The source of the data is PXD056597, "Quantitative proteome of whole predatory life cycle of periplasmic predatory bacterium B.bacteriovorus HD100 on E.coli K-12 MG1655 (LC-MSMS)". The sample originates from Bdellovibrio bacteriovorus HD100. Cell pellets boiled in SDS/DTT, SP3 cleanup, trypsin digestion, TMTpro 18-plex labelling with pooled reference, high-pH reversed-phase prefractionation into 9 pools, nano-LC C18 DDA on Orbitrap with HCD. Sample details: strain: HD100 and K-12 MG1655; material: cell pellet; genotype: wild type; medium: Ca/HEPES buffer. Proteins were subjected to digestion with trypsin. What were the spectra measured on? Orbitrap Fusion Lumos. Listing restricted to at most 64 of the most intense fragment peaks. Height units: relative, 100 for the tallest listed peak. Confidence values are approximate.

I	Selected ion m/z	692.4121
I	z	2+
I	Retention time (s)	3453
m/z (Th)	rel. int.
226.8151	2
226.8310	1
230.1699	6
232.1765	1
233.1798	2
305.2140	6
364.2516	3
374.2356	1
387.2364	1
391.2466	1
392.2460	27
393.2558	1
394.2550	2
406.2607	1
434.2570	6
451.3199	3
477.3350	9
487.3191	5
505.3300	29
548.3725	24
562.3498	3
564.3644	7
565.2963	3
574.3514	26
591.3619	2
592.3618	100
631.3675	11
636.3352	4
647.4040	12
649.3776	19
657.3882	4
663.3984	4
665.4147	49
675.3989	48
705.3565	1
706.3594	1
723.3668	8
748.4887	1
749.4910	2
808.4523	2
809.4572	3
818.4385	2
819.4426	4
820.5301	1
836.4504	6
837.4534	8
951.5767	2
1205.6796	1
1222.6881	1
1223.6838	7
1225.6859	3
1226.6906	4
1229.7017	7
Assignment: [+304.2071]-EMASLPK[+304.2071] [90%]
Theoretical neutral mass: 1382.8089 Da
Matched intensity: 14%
Backbone bonds with an ion: 6 of 6
Taxon: Bdellovibrio bacteriovorus
Neutral mass: 1382.810 Da
Residues whose order the peaks leave open: none
Annotation: 451.3199 is y1; 548.3725 is y2; 748.4887 is y4; 434.2570 is b1; 565.2963 is b2; 636.3352 is b3; 723.3668 is b4; 836.4504 is b5; 705.3565 is b4-H2O; 818.4385 is b5-H2O; 406.2607 is a1; 808.4523 is a5; 305.2140 is intact tag